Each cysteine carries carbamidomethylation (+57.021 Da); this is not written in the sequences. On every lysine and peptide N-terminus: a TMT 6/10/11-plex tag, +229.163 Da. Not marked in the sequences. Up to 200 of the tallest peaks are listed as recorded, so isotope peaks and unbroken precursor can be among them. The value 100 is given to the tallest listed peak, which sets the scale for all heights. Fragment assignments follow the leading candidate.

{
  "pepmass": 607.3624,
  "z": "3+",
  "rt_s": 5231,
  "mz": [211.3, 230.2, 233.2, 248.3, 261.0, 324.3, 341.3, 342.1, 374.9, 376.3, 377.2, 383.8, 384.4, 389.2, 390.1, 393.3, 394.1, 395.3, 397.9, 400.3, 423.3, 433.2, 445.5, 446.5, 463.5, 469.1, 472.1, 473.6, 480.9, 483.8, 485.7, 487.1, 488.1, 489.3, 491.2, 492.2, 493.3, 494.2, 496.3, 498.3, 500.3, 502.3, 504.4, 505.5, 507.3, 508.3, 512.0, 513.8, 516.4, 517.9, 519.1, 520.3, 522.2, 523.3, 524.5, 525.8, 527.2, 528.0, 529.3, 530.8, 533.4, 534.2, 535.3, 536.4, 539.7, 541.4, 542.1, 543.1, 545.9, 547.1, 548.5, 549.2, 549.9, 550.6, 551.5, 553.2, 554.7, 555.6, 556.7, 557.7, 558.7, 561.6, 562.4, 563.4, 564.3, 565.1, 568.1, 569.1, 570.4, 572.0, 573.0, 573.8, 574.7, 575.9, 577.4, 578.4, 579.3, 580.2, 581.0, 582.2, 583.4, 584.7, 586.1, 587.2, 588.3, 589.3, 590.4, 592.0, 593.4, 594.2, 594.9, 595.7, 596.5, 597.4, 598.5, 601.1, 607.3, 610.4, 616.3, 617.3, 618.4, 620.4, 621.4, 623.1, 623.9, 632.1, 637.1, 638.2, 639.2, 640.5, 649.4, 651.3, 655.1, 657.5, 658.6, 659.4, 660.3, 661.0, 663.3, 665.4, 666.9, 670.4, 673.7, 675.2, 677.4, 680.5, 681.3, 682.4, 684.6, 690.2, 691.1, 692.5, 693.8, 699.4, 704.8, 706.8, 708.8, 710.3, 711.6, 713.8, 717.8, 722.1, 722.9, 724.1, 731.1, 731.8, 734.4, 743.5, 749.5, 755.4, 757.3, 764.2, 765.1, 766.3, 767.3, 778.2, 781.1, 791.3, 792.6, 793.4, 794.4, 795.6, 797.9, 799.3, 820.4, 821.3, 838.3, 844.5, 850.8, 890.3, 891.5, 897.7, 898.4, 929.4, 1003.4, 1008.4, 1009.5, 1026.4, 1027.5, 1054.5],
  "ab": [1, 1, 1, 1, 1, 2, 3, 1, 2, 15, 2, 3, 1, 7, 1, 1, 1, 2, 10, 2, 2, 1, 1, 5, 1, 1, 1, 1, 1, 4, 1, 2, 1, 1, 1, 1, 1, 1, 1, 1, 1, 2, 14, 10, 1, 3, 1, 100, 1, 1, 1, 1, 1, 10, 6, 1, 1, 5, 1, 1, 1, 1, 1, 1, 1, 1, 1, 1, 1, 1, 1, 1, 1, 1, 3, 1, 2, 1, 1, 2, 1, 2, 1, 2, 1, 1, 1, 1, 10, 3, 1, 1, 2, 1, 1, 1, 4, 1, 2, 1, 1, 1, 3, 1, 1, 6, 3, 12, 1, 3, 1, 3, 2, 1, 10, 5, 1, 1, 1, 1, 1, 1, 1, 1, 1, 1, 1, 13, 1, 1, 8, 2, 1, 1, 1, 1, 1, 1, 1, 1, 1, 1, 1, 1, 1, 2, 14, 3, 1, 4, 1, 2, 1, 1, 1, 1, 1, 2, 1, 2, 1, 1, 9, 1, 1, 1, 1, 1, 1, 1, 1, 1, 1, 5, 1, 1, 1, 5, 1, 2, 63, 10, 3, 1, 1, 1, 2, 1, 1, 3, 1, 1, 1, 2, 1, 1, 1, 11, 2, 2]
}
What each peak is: 376.3 [y1 +K] | 523.3 [y2 +F] | 638.2 [y3 +D] | 766.3 [y4 +Q] | 383.8 [y4^2] | 1026.4 [y6 +PY] | 513.8 [y6^2] | 570.4 [y7^2 +L] | 681.3 [b5] | 794.4 [b6 +L] | 397.9 [b6^2] | 592.0 [b9^2 +PYQ] | 649.4 [b10^2 +D] | 722.9 [b11^2 +F] | 377.2 [y1+i] | 639.2 [y3+i] | 682.4 [b5+i] | 767.3 [y4+i] | 795.6 [b6+i] | 1027.5 [y6+i]
Ranked matches:
#1 AVPLALPYQDFK (confident, 99%)
Backbone bonds with an ion: 6 of 11 | Protein match: Tau-tubulin kinase 1 (Ttbk1, Q6PCN3) | Position in protein: 679-690 | Species: Mus musculus | Order not shown by the fragments: A1-A5, P7-Y8

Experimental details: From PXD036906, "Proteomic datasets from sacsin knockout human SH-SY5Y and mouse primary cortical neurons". Species of origin: Mus musculus. Cleavage enzyme: trypsin. Fragmentation = CID. Fragments were measured at unit resolution, so match them within 0.5 m/z.